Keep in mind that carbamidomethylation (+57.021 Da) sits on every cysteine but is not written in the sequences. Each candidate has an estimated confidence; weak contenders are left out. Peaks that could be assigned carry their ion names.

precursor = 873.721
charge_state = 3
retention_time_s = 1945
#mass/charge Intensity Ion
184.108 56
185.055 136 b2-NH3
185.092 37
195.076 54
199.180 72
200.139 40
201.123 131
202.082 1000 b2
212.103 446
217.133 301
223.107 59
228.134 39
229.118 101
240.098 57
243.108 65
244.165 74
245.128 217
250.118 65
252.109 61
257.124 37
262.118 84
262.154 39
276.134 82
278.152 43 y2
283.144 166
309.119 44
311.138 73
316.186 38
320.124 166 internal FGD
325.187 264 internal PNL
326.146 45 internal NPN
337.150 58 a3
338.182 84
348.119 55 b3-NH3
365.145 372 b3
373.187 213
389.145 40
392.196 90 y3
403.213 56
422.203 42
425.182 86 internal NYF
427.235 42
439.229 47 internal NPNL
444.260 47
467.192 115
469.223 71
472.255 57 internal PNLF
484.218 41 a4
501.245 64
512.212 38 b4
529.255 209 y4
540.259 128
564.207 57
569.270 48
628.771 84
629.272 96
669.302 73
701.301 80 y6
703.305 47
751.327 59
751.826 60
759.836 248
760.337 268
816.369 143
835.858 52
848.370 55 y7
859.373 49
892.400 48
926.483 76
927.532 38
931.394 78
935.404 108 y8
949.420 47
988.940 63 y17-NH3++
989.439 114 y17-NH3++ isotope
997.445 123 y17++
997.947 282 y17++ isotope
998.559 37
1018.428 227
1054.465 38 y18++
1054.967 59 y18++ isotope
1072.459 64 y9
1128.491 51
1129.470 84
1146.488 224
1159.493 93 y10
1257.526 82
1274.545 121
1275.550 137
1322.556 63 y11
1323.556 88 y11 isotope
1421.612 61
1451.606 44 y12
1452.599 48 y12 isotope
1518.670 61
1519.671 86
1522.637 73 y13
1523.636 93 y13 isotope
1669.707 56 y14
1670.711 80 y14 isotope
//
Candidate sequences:
  SNYFNPNLFAEYSHSFGDHNMK: almost certain
Explained intensity: 42% | Backbone bonds with an ion: 16 of 21 | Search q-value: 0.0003 | Stretches of unproven order: S1-N2, P6-L8, G17-D18, M21-K22

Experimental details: The digestion used trypsin. The peptide ions were fragmented by HCD; the mass spectrometer was Q Exactive.